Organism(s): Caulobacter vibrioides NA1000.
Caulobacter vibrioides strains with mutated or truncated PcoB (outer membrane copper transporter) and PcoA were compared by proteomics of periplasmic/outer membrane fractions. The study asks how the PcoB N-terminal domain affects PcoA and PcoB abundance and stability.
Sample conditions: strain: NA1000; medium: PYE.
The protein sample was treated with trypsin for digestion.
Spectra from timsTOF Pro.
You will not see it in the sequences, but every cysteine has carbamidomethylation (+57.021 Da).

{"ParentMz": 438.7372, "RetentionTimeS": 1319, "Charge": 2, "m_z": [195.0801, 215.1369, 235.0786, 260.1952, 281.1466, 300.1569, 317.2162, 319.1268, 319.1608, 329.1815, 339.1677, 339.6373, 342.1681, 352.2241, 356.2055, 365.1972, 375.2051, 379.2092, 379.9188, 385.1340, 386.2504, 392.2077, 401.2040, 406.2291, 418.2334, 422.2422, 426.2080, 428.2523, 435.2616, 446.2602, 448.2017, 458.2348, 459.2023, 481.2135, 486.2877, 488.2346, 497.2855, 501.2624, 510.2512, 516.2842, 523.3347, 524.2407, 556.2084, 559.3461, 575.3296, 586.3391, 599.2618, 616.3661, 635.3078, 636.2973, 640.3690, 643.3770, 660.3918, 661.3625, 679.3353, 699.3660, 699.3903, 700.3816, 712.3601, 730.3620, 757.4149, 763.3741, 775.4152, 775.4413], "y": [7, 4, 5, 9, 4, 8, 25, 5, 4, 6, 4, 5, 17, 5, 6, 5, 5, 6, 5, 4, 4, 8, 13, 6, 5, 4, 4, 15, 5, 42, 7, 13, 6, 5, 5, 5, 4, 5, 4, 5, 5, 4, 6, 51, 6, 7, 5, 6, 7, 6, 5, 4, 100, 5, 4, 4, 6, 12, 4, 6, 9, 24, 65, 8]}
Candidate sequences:
1) TDTLEGLK - very strong
Mods: none
Molecular formula: C37H65N9O15
Calculated monoisotopic mass: 875.4600 Da
Precursor mass error: -0.2 ppm
Explained intensity: 55%
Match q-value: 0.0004
Protein match: DNA-directed RNA polymerase subunit beta' (rpoC, Q9AAU1)
Protein positions: 1337-1344
Protein's organism: Caulobacter vibrioides
Observed mass: 875.460 Da
Residues whose order the peaks leave open: none
Matched peaks:
* 215.1369 = internal TL
* 260.1952 = y_2
* 300.1569 = internal LEG
* 317.2162 = y_3
* 379.2092 = y_7-H2O 2+
* 401.2040 = internal TLEG
* 428.2523 = y_4-H2O
* 446.2602 = y_4
* 559.3461 = y_5
* 599.2618 = b_6-H2O
* 643.3770 = y_6-NH3
* 660.3918 = y_6
* 712.3601 = b_7-H2O
* 730.3620 = b_7
* 757.4149 = y_7-H2O
* 775.4152 = y_7